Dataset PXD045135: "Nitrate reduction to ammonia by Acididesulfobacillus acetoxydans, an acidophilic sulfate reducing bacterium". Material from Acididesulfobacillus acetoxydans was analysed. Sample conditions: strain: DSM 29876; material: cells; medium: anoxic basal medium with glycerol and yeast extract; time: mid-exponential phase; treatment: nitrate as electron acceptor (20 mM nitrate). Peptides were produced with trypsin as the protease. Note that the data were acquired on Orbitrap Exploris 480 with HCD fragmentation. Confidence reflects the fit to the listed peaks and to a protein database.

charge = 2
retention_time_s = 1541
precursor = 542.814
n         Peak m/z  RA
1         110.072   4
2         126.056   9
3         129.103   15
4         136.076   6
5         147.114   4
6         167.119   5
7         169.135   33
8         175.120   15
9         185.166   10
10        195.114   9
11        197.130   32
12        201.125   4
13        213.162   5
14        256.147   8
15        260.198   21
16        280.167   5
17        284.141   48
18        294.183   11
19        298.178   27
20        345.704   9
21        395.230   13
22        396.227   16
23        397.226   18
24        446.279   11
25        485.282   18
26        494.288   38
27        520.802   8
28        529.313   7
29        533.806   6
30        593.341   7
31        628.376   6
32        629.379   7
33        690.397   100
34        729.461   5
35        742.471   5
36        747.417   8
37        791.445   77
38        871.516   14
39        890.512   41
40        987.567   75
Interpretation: PPVTPYAALR, high, 99%
Modifications: none | Chemical formula: C51H81N13O13 | Matched intensity: 72% | Bonds covered: 6 of 9 | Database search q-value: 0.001 | Termini: one end was not made by the enzyme | Residues the ladder does not order: Y6-L9
Ion assignments: 175.120 [y1] | 593.341 [y5] | 690.397 [y6] | 345.704 [y6(2+)] | 791.445 [y7] | 396.227 [y7(2+)] | 890.512 [y8] | 987.567 [y9] | 494.288 [y9(2+)] | 195.114 [b2] | 294.183 [b3] | 395.230 [b4] | 485.282 [y9-18(2+)] | 167.119 [a2] | 533.806 [precursor-18(2+)] | 169.135 [internal-PV-28] | 197.130 [internal-PV] | 201.125 [internal-VT] | 280.167 [internal-PVT-18] | 298.178 [internal-PVT] | 136.076 [Y immonium]